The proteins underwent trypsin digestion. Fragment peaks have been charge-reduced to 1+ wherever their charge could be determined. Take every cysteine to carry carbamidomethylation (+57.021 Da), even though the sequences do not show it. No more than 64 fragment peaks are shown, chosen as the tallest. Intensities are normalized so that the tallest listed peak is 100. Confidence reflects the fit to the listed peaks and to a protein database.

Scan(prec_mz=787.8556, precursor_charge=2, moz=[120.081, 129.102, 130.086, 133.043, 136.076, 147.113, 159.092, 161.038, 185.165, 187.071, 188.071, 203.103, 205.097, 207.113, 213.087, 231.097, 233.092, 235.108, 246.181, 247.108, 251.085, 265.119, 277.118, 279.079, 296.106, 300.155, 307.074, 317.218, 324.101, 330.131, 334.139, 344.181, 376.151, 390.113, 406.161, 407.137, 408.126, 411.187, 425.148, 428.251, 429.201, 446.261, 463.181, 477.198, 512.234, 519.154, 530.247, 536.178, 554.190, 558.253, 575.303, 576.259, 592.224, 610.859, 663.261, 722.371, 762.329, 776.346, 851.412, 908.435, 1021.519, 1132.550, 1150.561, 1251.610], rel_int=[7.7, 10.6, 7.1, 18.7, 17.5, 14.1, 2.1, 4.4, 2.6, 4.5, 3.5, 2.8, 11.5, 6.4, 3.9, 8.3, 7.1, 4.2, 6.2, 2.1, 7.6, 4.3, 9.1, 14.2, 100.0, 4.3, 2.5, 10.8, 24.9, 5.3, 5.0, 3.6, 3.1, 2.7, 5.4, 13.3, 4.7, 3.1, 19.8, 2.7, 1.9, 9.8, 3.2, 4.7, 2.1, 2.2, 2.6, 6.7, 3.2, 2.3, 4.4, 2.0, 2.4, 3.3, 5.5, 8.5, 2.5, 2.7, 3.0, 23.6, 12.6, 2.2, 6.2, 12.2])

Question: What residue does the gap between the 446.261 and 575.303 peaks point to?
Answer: Between the peaks lies a gap of 129.042, matching glutamate (E), for which the residue mass is 129.043.

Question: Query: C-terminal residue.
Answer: K, lysine.

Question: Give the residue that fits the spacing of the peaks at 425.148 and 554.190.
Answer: Subtraction gives 129.042, which matches the residue mass of glutamate (E) (129.043).

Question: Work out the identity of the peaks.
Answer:
147.113: y1 +K
246.181: y2 +V
317.218: y3 +A
446.261: y4 +E
575.303: y5 +E
722.371: y6 +F
851.412: y7 +E
908.435: y8 +G
1021.519: y9 +L
1150.561: y10 +E
1251.610: y11 +T
324.101: b2 +CY
425.148: b3 +T
554.190: b4 +E
129.102: y1-H2O
130.086: y1-NH3
428.251: y4-H2O
1132.550: y10-H2O
407.137: b3-H2O
536.178: b4-H2O
133.043: a1
296.106: a2
187.071: int GE
203.103: int TE-CO
213.087: int TE-H2O
231.097: int TE
247.108: int YT-H2O
265.119: int YT
277.118: int EF
300.155: int ELG
330.131: int EEA
334.139: int GEF
344.181: int TEL
406.161: int EFE
429.201: int ELGE
463.181: int GEFE
477.198: int FEEA
120.081: F immonium
136.076: Y immonium

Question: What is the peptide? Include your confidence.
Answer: CYTELGEFEEAVK [99%]

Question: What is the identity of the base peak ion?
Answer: Identity of m/z 296.106: a2 - the first 2 residues (CY), charge 1+, minus CO.